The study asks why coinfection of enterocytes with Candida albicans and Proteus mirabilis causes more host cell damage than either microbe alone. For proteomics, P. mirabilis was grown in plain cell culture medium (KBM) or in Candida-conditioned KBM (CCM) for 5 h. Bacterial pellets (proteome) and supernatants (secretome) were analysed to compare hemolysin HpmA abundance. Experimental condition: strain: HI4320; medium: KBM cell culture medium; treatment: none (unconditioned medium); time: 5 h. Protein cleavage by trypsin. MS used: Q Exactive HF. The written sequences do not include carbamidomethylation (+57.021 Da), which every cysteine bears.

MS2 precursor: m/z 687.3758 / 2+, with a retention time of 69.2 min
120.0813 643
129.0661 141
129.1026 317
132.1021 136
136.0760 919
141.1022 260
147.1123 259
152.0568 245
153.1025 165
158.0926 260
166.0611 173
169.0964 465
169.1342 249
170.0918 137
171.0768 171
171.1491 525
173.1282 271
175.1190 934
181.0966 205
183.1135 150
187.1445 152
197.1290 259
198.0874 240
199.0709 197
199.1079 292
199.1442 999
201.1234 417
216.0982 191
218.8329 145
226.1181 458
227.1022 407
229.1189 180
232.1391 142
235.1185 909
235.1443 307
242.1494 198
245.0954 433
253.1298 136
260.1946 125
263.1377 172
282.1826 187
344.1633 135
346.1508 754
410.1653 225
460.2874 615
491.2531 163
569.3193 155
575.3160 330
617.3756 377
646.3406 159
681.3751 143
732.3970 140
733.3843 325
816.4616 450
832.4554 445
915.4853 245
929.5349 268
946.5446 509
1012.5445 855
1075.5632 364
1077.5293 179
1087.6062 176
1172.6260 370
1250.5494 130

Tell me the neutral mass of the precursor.
The expression (m/z − 1.00728) × 2 evaluates to 1372.737 Da.

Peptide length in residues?
Length: 13 residues.

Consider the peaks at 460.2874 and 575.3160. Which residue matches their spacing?
The residue matching the gap of 115.0286 is aspartate (D), residue mass 115.0269.

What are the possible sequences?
{"QSAGTLQLDITAR": "99%"}

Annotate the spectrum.
y1-NH3 at 158.0926; y1 at 175.1190; b2-H2O at 198.0874; b2-NH3 at 199.0709; b2 at 216.0982; b4 at 344.1633; y4 at 460.2874; y5 at 575.3160; y7 at 816.4616; y8 at 929.5349; y10 at 1087.6062

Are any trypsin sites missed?
It has none.

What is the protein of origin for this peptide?
Amino-acid acetyltransferase (argA, B4F2F5, Proteus mirabilis), residues 98 to 110.

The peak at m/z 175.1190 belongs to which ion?
What appears at m/z 175.1190 is y1, namely the last residue (R), charge 1+.